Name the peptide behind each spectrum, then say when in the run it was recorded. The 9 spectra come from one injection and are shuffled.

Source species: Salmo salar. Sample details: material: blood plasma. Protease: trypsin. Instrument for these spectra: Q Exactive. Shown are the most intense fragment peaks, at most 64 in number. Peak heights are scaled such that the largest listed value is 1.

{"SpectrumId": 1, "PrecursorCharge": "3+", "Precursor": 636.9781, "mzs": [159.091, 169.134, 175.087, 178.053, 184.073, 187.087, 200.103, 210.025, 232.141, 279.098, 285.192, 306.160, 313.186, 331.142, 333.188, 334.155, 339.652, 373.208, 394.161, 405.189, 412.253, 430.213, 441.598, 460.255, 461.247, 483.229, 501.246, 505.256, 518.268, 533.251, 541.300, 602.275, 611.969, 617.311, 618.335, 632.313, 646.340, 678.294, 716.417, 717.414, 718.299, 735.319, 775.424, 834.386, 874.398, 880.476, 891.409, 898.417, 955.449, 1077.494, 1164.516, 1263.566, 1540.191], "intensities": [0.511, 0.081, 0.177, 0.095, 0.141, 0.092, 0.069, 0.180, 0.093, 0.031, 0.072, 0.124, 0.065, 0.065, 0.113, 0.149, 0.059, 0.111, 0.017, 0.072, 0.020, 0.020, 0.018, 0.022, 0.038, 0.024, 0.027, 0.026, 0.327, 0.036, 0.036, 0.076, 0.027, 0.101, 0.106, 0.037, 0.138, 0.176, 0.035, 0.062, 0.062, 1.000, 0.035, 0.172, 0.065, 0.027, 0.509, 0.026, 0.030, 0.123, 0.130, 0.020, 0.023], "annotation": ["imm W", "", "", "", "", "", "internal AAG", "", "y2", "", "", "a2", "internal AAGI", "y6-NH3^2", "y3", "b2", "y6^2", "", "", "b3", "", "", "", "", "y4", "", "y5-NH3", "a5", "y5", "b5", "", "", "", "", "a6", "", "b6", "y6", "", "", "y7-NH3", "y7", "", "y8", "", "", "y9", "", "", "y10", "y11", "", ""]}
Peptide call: FWAAGIVSWGVGC(+57.02)GQTGR, 99%
Retention time: 112.0 min

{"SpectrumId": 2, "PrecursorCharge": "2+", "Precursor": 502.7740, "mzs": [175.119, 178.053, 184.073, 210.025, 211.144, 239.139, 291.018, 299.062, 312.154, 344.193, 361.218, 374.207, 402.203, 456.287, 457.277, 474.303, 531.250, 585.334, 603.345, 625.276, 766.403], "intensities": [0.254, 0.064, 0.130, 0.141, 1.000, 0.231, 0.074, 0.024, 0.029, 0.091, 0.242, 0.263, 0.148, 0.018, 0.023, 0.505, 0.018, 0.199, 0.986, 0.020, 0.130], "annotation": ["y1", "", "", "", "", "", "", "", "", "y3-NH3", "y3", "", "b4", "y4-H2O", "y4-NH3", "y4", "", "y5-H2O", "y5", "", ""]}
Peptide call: VTSNEISVR, 95%
Retention time: 131.8 min

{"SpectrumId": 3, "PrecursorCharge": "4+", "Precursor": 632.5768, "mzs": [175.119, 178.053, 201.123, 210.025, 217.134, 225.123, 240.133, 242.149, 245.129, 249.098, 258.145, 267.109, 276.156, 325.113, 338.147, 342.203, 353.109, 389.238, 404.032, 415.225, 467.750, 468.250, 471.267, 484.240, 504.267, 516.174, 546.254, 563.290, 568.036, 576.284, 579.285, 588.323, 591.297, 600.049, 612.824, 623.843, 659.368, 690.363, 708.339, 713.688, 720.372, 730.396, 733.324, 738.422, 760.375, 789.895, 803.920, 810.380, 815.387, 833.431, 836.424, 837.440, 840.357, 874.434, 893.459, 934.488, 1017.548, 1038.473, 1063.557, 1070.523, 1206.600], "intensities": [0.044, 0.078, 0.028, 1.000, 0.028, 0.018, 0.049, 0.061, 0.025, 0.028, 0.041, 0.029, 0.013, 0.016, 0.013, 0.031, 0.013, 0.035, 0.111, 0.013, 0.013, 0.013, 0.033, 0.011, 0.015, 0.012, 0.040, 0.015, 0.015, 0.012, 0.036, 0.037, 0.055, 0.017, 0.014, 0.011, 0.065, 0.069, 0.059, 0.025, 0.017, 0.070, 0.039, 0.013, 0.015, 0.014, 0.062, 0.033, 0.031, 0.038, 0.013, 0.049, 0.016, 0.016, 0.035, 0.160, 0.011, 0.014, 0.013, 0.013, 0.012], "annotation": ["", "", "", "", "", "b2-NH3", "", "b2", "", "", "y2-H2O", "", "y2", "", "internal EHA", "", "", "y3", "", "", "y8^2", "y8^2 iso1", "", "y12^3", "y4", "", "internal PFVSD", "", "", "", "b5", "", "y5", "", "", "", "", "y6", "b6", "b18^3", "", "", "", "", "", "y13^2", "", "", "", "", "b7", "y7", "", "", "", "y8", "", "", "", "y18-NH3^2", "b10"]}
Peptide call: IQEHAEKIQEQMKPFVSDIEK, 99%
Retention time: 62.6 min

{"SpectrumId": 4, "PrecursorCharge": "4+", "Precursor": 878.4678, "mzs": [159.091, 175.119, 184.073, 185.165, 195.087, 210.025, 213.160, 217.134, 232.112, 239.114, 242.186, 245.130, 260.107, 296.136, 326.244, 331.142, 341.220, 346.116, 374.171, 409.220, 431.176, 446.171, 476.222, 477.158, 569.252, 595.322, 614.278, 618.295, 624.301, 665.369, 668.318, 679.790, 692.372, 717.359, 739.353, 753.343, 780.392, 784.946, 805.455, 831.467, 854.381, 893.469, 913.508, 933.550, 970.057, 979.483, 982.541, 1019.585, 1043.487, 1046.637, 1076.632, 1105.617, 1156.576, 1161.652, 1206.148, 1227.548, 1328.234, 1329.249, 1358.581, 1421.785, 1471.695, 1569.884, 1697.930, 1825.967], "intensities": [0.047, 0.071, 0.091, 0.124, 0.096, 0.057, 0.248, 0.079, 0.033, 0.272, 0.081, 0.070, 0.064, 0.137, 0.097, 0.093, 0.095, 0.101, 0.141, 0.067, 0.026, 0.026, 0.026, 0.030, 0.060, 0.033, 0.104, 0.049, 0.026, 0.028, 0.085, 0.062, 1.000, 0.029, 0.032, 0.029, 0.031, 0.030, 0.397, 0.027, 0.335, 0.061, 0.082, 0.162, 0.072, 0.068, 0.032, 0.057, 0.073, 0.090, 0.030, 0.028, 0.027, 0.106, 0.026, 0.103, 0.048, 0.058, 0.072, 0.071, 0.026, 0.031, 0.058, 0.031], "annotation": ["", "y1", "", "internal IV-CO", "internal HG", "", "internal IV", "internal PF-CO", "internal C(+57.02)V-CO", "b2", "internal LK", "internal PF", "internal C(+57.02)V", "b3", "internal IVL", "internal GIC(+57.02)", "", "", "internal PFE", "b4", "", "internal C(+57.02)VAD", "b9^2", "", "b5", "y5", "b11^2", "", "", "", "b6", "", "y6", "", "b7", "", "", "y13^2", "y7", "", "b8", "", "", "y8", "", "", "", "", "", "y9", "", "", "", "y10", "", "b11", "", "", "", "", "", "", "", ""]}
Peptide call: THGIC(+57.02)VADPFEM(+15.99)IVLKDFFIDLKLPYSAVR, 90%
Retention time: 141.9 min

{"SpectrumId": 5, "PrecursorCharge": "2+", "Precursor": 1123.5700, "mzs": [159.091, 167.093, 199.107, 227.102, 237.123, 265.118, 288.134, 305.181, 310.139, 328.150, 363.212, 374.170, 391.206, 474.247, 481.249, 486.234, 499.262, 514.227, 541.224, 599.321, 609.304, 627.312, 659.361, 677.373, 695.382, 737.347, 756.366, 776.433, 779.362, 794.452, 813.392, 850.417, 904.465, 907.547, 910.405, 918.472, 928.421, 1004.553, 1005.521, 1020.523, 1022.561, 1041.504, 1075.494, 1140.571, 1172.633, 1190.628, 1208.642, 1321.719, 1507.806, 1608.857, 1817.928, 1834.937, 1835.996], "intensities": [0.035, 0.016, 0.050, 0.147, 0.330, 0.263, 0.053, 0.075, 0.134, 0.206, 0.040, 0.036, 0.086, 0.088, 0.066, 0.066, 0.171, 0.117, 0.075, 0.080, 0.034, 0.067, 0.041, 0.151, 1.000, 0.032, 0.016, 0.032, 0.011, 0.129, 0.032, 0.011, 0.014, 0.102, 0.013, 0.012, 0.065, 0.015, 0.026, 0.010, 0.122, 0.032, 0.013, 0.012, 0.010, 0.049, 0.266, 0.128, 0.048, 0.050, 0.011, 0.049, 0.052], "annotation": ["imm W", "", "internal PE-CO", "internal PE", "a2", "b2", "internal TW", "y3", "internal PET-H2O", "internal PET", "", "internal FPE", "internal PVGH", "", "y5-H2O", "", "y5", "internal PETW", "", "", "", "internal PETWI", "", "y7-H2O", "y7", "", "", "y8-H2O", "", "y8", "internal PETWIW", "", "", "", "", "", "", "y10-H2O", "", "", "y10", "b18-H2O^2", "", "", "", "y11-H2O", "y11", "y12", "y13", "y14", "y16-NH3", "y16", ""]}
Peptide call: TYFPETWIWDLVPVGHTGK, 99%
Retention time: 131.7 min

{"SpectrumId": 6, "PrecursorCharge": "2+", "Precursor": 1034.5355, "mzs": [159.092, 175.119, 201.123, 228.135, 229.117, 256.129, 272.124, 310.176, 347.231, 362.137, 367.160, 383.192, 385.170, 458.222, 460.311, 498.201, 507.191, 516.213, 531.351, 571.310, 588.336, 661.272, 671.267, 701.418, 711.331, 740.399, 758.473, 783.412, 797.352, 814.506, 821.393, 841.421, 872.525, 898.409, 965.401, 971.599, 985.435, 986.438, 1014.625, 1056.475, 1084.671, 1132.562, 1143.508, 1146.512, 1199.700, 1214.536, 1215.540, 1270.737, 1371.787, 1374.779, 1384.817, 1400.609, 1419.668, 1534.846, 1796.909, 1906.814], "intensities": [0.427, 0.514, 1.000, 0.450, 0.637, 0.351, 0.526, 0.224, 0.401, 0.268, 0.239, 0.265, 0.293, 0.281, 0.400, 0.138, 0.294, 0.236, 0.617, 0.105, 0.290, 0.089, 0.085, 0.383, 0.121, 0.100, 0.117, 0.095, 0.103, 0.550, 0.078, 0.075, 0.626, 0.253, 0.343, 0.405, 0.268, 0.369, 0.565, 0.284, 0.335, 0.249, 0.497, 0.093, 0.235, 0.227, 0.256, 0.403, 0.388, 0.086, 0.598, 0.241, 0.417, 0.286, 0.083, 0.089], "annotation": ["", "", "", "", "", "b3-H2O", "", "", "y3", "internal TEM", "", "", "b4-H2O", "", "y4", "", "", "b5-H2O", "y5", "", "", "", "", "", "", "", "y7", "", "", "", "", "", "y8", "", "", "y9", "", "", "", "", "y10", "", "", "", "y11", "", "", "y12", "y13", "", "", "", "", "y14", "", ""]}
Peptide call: ATTEMYTADLVNNIALSLK, 99%
Retention time: 124.5 min

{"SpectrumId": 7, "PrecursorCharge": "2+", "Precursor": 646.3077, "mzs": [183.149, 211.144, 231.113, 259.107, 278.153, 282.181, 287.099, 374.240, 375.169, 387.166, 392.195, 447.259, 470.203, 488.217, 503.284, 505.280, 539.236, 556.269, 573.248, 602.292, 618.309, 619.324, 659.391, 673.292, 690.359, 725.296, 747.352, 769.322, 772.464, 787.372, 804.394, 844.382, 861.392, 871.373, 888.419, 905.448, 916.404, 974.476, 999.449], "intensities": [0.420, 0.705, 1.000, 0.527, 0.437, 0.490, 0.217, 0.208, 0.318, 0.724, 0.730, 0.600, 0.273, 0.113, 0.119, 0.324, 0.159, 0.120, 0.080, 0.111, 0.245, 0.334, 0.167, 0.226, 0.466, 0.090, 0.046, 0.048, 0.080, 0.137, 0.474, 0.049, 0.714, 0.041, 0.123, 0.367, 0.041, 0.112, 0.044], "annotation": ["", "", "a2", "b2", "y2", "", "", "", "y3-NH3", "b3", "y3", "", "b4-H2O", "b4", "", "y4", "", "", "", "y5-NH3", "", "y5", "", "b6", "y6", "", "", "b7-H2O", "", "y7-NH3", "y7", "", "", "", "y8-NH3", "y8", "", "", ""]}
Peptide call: (-17.03)-QFQTNANINMK, 99%
Likely interfering peptide: AVNDGVMDC(+57.02)LGGEDEINK (3+, m/z 645.95): y3 374.240, y4 503.284, b6 556.269, y5 618.309, y6 747.352, y8 861.392, y9 974.476
Retention time: 74.4 min

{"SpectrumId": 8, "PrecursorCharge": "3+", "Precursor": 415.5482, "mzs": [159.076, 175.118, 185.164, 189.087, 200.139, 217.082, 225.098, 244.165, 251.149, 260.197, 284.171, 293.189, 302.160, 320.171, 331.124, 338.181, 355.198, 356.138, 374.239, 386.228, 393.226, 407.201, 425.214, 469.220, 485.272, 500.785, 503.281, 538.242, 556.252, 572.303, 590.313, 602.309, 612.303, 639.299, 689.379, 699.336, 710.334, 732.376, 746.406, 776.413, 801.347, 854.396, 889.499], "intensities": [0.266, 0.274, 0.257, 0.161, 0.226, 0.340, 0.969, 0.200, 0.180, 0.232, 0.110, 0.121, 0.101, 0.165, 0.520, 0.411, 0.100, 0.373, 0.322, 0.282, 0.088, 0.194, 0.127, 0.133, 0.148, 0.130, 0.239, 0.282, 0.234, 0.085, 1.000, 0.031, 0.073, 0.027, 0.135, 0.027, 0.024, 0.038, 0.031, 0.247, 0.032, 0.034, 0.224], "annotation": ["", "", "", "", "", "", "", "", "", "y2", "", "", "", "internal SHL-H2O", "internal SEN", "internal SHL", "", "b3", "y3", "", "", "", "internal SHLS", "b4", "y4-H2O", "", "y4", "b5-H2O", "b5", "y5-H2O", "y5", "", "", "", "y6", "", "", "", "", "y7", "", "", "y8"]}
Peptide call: MSHLSVSENIK, 99%
Retention time: 35.0 min

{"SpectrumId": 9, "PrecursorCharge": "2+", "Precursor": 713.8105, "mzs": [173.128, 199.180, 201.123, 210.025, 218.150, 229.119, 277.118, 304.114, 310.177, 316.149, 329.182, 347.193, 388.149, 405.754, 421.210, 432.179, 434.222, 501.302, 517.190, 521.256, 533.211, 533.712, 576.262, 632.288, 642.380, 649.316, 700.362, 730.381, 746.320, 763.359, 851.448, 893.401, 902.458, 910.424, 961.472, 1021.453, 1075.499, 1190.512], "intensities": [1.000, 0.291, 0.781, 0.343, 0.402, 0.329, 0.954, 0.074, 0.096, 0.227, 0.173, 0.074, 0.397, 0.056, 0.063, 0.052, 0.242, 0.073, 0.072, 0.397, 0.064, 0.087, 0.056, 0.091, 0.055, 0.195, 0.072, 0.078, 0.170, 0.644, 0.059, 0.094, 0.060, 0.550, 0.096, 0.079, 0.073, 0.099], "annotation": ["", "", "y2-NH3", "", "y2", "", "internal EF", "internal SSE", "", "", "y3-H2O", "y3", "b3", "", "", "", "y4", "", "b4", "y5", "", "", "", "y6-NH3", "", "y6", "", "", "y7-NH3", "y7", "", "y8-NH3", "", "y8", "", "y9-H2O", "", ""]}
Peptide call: (-17.03)-QEFEFNQSSEAK, 99%
Retention time: 76.1 min